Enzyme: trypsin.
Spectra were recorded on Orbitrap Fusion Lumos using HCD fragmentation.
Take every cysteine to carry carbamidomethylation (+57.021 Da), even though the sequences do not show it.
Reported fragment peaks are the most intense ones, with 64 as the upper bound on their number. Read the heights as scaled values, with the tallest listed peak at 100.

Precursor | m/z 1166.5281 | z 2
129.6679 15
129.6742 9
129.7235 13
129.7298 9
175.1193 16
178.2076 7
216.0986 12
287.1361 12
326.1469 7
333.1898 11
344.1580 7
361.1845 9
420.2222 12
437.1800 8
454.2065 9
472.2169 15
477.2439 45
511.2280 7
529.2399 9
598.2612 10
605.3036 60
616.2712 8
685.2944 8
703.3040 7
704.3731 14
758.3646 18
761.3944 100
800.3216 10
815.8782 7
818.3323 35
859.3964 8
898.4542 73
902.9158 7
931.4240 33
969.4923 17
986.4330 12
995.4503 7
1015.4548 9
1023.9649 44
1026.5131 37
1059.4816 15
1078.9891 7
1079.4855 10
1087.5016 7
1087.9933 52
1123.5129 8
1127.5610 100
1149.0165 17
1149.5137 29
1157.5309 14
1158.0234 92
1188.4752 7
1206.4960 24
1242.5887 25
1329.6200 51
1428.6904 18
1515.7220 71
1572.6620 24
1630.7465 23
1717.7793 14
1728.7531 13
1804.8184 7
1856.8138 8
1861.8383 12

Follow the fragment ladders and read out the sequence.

For the precursor at m/z 1166.5281 in charge state 2+, the neutral mass is 2331.042 Da.

The y series goes from the C-terminus, and its starting value is water plus a proton (19.018):
y1 175.1193: +156.1015 = R
y3 333.1898: +158.0705 = maybe A + S, or G + T; order not shown
y4 420.2222: +87.0324 = S
y5 477.2439: +57.0217 = G
y6 605.3036: +128.0597 = Q
y7 704.3731: +99.0695 = V
y8 761.3944: +57.0213 = G
y9 898.4542: +137.0598 = H
y10 969.4923: +71.0381 = A
y11 1026.5131: +57.0208 = G
y12 1127.5610: +101.0479 = T
y13 1242.5887: +115.0277 = D
y14 1329.6200: +87.0313 = S
y15 1428.6904: +99.0704 = V
y16 1515.7220: +87.0316 = S
Step from the final y ion to the whole peptide (MH+): 816.33 = an open gap

b ladder, starting at 1.007 for a proton, read from the N-terminus:
b? 216.0986: +215.0913 = maybe N + T, or Q + S; order not shown
b? 287.1361: +71.0375 = A
b? 344.1580: +57.0219 = G
b? 472.2169: +128.0589 = Q
b? 529.2399: +57.0230 = G
b? 616.2712: +87.0313 = S
b? 703.3040: +87.0328 = S

Between the cleavages of b 703.3040 and y 1515.7220, by the precursor mass: 114.03 = N

From these steps alone: (215.0913 Da)AGQGSSNSVSDTGAHGVQGS(158.0705 Da)R.

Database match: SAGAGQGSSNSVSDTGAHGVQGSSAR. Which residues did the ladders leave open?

Gap 215.0913 -> SAG (215.091)
Gap 158.0705 -> SA (158.069)
Its calculated mass is 2331.044 Da, and the precursor gives 2331.042.

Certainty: 99%
Peaks accounted for:
175.1193: y1
216.0986: b3
287.1361: b4
326.1469: b5-H2O
333.1898: y3
344.1580: b5
420.2222: y4
454.2065: b6-H2O
472.2169: b6
477.2439: y5
511.2280: b7-H2O
529.2399: b7
598.2612: b8-H2O
605.3036: y6
616.2712: b8
685.2944: b9-H2O
703.3040: b9
704.3731: y7
758.3646: y16++
761.3944: y8
800.3216: b10-NH3
898.4542: y9
969.4923: y10
1026.5131: y11
1078.9891: y24-NH3++
1079.4855: b25++
1087.5016: y24++
1127.5610: y12
1157.5309: parent-H2O++
1158.0234: parent-NH3++
1188.4752: b14-NH3
1242.5887: y13
1329.6200: y14
1428.6904: y15
1515.7220: y16